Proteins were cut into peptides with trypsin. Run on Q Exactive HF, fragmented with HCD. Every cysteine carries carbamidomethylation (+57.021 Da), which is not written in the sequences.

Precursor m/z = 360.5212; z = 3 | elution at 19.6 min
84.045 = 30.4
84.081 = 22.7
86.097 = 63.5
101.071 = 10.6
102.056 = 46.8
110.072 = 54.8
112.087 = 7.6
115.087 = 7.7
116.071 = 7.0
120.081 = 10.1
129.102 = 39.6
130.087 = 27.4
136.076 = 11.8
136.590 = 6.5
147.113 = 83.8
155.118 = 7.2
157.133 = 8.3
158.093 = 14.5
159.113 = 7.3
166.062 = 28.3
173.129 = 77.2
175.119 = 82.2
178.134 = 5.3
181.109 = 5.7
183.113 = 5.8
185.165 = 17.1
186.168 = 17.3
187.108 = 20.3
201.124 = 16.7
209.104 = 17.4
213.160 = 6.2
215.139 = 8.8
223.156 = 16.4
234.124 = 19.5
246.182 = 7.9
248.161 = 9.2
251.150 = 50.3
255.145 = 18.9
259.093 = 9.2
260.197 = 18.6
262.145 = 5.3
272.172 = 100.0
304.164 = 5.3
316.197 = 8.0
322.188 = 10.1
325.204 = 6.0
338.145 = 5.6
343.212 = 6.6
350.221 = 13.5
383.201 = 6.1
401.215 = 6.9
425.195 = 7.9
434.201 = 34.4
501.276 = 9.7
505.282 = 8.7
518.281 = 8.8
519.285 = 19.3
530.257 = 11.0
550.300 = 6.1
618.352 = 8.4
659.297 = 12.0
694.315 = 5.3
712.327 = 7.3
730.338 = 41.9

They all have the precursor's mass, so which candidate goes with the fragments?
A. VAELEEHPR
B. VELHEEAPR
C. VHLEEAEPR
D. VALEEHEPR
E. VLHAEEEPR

Candidate E: VLHAEEEPR. Tally of matched b and y ions: 3 for A, 4 for B, 6 for C, 4 for D and 11 for E.

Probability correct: 0.99
Ions assigned:
272.172  y2
175.119  y1
86.097  imm L/I
110.072  imm H
102.056  imm E
730.338  y6
434.201  y7^2
84.045  imm E-18
255.145  y2-17
185.165  a2
158.093  y1-17
350.221  b3
659.297  y5
530.257  y4
322.188  int. LHA
425.195  y7-18^2
112.087  imm R-17
712.327  y6-18
401.215  y3
136.590  y2^2
213.160  b2
383.201  y3-18
550.300  b5
338.145  int. HAE